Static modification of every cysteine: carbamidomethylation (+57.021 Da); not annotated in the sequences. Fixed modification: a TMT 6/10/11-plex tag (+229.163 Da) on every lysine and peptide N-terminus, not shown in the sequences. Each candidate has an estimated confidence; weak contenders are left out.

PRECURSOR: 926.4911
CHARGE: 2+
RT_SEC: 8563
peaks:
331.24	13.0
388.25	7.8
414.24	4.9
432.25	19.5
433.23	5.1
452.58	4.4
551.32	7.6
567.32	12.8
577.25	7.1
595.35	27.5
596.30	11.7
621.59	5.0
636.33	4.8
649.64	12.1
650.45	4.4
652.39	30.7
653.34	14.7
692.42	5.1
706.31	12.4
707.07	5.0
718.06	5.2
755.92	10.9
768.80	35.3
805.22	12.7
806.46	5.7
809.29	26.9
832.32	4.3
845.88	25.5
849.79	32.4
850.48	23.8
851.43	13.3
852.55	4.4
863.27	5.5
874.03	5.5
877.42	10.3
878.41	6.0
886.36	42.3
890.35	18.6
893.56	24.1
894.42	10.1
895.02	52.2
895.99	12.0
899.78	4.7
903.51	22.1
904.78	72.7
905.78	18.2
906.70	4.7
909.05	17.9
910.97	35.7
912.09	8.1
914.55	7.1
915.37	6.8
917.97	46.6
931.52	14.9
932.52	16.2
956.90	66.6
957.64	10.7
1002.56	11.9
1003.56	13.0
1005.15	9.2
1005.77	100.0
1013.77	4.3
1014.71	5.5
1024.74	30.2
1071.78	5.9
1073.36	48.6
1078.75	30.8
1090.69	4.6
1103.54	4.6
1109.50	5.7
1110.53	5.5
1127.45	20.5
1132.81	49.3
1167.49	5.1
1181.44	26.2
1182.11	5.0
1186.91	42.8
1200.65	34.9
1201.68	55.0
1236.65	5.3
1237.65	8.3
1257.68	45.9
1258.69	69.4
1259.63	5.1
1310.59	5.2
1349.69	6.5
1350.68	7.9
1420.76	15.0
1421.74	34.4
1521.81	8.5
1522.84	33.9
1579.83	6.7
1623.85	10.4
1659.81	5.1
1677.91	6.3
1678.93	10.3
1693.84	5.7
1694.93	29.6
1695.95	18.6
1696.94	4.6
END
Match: TTYGPTAPSMISAAVR (0.99)
Mods: only the fixed ones
Mass error: -4.7 ppm
Explained intensity: 25%
Protein match: Aldo-keto reductase family 7 member A3 (Akr7a3, P38918)
Precursor neutral mass: 1850.968 Da
Residues whose order the peaks leave open: P8-M10, S12-V15
What each peak is:
b1: 331.24
b2-H2O: 414.24
b2: 432.25
b2 13C: 433.23
a3: 567.32
b3-H2O: 577.25
b3: 595.35
b3 13C: 596.30
b4: 652.39
b4 13C: 653.34
b6-H2O: 832.32
b6: 850.48
b6 13C: 851.43
a7: 893.56
b7-H2O: 903.51
y9-NH3: 914.55
precursor-H2O²⁺: 917.97
y9: 931.52
y10: 1002.56
y11: 1103.54
y12: 1200.65
b10: 1236.65
y13: 1257.68
b11: 1349.69
y14: 1420.76
y15: 1521.81
b15-H2O: 1659.81
b15: 1677.91

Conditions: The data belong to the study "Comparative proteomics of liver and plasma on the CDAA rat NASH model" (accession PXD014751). Organism: Rattus norvegicus. The sample: strain: Han Wistar (RjHan:WI); time: 12 weeks on diet; diet: CDAA and CSAA animals mixed in one TMT plex. Digest: trypsin. The mass spectrometer used was Orbitrap Fusion Lumos, with CID as the fragmentation method. The fragment scans are low resolution (about ±0.5 m/z).